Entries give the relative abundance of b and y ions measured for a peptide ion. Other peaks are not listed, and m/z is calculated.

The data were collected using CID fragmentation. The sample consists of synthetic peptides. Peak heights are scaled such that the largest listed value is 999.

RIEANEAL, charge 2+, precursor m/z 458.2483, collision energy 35
[
132.102; 40 y1
203.139; 70 y2
332.182; 20 y3
357.182; 120 b6^2
392.701; 999 b7^2
399.235; 20 b3
446.225; 20 y4
470.272; 10 b4
517.262; 10 y5
584.315; 30 b5
713.358; 270 b6
784.395; 500 b7
]

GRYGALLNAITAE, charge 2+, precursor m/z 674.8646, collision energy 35
[
219.098; 70 y2
320.145; 220 y3
377.193; 10 b3
433.229; 80 y4
434.215; 40 b4
458.754; 50 b9^2
504.266; 60 y5
505.252; 60 b5
515.296; 60 b10^2
565.819; 260 b11^2
601.338; 889 b12^2
618.309; 270 y6
646.354; 80 y12^2
731.393; 270 y7
844.477; 30 y8
845.463; 140 b8
916.500; 200 b9
972.536; 20 y10
1029.584; 999 b10
1130.632; 310 b11
1135.599; 30 y11
1201.669; 40 b12
]

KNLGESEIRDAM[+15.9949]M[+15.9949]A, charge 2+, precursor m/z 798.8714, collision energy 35
[
455.163; 55 y4
542.293; 111 b5
680.830; 222 b12^2
726.291; 278 y6
734.824; 999 y13^2
754.348; 500 b13^2
758.368; 611 b7
839.375; 166 y7
871.452; 111 b8
968.418; 111 y8
1027.553; 55 b9
1055.450; 278 y9
1142.580; 333 b10
1213.617; 111 b11
1241.514; 222 y11
1354.598; 111 y12
1468.641; 166 y13
]

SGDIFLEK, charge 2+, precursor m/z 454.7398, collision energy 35
[
145.061; 150 b2
147.113; 110 y1
260.088; 519 b3
276.155; 130 y2
325.200; 10 y5^2
373.172; 260 b4
382.713; 50 y6^2
389.239; 230 y3
411.224; 50 y7^2
520.240; 140 b5
536.308; 999 y4
633.324; 110 b6
649.392; 500 y5
762.367; 150 b7
764.419; 679 y6
821.440; 140 y7
]

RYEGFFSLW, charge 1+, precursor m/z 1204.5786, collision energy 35
[
405.213; 50 y3
449.214; 829 b3
506.236; 130 b4
552.282; 40 y4
653.304; 110 b5
699.350; 10 y5
756.372; 10 y6
800.373; 130 b6
885.414; 20 y7
887.405; 480 b7
1000.489; 999 b8
1048.477; 60 y8
]

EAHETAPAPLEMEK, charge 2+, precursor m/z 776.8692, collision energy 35
[
276.155; 10 y2
338.146; 100 b3
368.667; 10 b7^2
407.196; 50 y3
467.188; 130 b4
493.255; 10 y9^2
509.254; 10 b10^2
536.238; 30 y4
568.236; 120 b5
573.775; 10 b11^2
639.273; 420 b6
649.323; 30 y5
676.829; 719 y12^2
703.816; 40 b13^2
712.348; 140 y13^2
736.326; 40 b7
746.375; 290 y6
807.363; 80 b8
817.412; 40 y7
914.465; 999 y8
985.502; 310 y9
1017.500; 30 b10
1086.550; 340 y10
1146.543; 40 b11
1215.593; 140 y11
1277.583; 20 b12
1406.626; 40 b13
]

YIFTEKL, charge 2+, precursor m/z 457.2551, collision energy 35
[
260.197; 10 y2
277.155; 340 b2
389.239; 20 y3
391.708; 60 b6^2
424.223; 40 b3
490.287; 90 y4
525.271; 10 b4
637.356; 999 y5
654.313; 30 b5
750.440; 20 y6
782.408; 50 b6
]

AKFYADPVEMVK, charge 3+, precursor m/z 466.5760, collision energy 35
[
147.113; 10 y1
200.139; 40 b2
291.158; 20 b5^2
348.671; 270 b6^2
351.696; 999 y6^2
377.222; 30 y3
397.198; 50 b7^2
409.210; 140 y7^2
444.728; 10 y8^2
446.732; 120 b8^2
506.264; 210 y4
510.271; 30 b4
511.253; 40 b9^2
576.773; 20 b10^2
581.308; 60 b5
599.794; 80 y10^2
605.333; 60 y5
626.308; 60 b11^2
696.335; 330 b6
702.385; 260 y6
793.388; 30 b7
817.412; 20 y7
]

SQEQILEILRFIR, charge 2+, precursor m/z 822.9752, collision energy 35
[
288.203; 64 y2
345.140; 129 b3
409.274; 97 y6^2
435.271; 226 y3
473.199; 129 b4
530.337; 97 y8^2
586.283; 226 b5
591.373; 226 y4
605.843; 97 b10^2
650.909; 999 y10^2
679.377; 129 b11^2
699.367; 97 b6
704.457; 161 y5
715.430; 322 y11^2
735.919; 97 b12^2
779.459; 258 y12^2
817.541; 129 y6
828.410; 64 b7
941.494; 97 b8
946.583; 161 y7
1054.578; 64 b9
1059.667; 161 y8
1172.751; 64 y9
1210.679; 226 b10
1357.747; 193 b11
1470.832; 774 b12
]

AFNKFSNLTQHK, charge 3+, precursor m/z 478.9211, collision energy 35
[
219.113; 78 b2
284.172; 20 y2
313.685; 59 y5^2
412.230; 59 y3
414.222; 39 y7^2
461.743; 98 b8^2
487.756; 39 y8^2
513.278; 255 y4
551.804; 78 y9^2
608.825; 999 y10^2
626.362; 78 y5
644.825; 59 b11^2
682.359; 157 y11^2
695.351; 20 b6
809.394; 78 b7
827.437; 20 y7
]

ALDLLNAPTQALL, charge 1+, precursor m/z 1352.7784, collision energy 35
[
640.366; 20 b6
642.382; 699 y6
711.404; 160 b7
713.419; 200 y7
808.456; 10 b8
827.462; 130 y8
909.504; 40 b9
940.546; 70 y9
1037.563; 250 b10
1053.630; 30 y10
1108.600; 709 b11
1168.657; 40 y11
1221.684; 999 b12
]

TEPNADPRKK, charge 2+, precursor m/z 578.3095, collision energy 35
[
231.098; 20 b2
463.264; 999 y8^2
528.362; 270 y4
628.257; 60 b6
643.389; 10 y5
714.426; 10 y6
925.521; 60 y8
1009.506; 20 b9
]